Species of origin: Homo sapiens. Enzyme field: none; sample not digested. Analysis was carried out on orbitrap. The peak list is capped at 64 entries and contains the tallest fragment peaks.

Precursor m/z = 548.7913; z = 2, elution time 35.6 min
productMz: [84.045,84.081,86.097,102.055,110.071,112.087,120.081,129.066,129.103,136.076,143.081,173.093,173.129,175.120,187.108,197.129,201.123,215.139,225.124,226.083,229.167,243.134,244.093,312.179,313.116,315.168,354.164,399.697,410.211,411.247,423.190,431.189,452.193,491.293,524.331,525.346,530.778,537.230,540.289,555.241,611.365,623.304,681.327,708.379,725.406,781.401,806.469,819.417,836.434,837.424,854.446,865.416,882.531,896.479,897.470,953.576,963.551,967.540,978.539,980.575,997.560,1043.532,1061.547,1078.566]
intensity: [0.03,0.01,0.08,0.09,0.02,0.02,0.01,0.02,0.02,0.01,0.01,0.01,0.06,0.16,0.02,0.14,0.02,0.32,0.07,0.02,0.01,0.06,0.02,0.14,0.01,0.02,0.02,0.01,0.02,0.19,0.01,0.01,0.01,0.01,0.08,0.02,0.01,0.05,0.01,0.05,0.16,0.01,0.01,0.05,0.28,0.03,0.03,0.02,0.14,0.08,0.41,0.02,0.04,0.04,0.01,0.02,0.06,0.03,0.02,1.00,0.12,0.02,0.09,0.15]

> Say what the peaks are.
175.120: y1 +R
312.179: y2 +H
411.247: y3 +V
524.331: y4 +I
611.365: y5 +S
725.406: y6 +N
854.446: y7 +E
967.540: y8 +I
243.134: b2 +EI
708.379: y6-NH3
836.434: y7-H2O
837.424: y7-NH3
225.124: b2-H2O
354.164: b3-H2O
555.241: b5-H2O
102.055: a1
215.139: a2
173.129: internal-SI-CO
201.123: internal-SI
226.083: internal-EN-H2O
244.093: internal-EN
315.168: internal-NSI
84.045: imm(E-H2O)
86.097: imm(L/I)
110.071: imm(H)
112.087: imm(R-NH3)

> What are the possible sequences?
EIENSIVHR
ID confidence: 99%

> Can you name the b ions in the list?
b2.

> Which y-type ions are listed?
y1, y2, y3, y4, y5, y6, y7 and y8.

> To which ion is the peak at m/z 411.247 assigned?
m/z 411.247 = y3; the last 3 residues (VHR), charge 1+.